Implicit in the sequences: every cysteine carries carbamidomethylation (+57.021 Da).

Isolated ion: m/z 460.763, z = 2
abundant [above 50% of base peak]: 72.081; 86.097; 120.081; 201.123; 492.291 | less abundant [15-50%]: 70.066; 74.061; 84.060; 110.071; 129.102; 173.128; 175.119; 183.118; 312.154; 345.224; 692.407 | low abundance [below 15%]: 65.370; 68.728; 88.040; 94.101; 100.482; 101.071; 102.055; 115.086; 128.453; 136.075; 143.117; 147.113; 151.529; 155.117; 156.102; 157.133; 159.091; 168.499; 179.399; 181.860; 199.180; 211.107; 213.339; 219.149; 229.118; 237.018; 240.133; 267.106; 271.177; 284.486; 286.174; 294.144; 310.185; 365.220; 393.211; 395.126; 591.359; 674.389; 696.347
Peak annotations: 175.119: y1; 345.224: y3; 492.291: y4; 591.359: y5; 692.407: y6; 229.118: b2; 271.177: y2-NH3; 211.107: b2-H2O; 312.154: b3-H2O; 102.055: a1; 201.123: a2; 72.081: imm(V); 74.061: imm(T); 86.097: imm(L/I); 120.081: imm(F)
Call: EVTVFGIR (prob. 50%) or EVTVFGLR (prob. 50%)
Precursor neutral mass: 919.511 Da

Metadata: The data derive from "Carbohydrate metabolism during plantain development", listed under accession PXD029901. Sample source (organism): Musa AAB Group. Fruit pulp proteomes of two plantain banana cultivars were followed from bunch emergence to maturity to study starch and sugar synthesis and breakdown. Five plants per cultivar were sampled repeatedly, one fruit per plant, at successive weeks after bunch emergence (6 to 12 weeks analysed by proteomics), combined with metabolite quantification and flux modelling. Sample details: material: fruit pulp; extract: phenol extraction, ammonium acetate precipitation, tryptic digest. Protein cleavage by trypsin. Which instrument? Q Exactive.